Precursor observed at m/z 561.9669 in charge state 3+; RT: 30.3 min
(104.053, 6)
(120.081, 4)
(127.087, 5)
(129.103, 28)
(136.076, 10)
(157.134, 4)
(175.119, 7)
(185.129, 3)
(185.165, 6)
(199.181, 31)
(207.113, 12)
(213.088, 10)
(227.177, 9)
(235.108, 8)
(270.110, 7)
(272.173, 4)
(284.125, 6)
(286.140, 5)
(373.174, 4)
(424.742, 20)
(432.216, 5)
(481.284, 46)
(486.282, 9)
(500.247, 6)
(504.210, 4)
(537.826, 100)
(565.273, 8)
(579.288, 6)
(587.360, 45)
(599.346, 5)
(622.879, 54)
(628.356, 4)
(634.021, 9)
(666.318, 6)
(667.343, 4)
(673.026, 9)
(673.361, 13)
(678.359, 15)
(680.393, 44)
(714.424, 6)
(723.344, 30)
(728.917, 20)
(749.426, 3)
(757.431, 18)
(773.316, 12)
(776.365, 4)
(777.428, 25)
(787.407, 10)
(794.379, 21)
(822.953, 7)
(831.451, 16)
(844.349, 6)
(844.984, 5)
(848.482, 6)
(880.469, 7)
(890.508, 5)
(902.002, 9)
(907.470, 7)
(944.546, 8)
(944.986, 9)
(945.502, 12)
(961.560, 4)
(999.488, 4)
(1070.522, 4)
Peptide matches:
1. NLEHALVLAGSFQER (99%)
Formula: C74H118N22O23
Protein: RsbT antagonist protein RsbS (SAMN02745219_01310, A0A1M6EWL3)
Location: 102-116
Measured neutral mass: 1682.879 Da
Annotated peaks:
F immonium: 120.081
y1: 175.119
y3: 432.216
b9²⁺: 481.284
b5: 565.273
y4: 579.288
y5: 666.318
b6: 678.359
y6: 723.344
y7-H2O: 776.365
b7: 777.428
y7: 794.379
b8: 890.508
y8: 907.470
b9: 961.560

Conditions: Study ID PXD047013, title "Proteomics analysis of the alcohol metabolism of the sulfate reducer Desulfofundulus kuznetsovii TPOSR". The specimen is from Desulfofundulus sp. TPOSR. Experimental condition: strain: TPOSR (DSM 110707); genome: GCF_011393055.1; material: cells; treatment: lactate (20 mM) as electron donor; time: mid-exponential phase. The peptides come from proteins digested with trypsin. How were the spectra acquired? On Orbitrap Exploris 480, using HCD.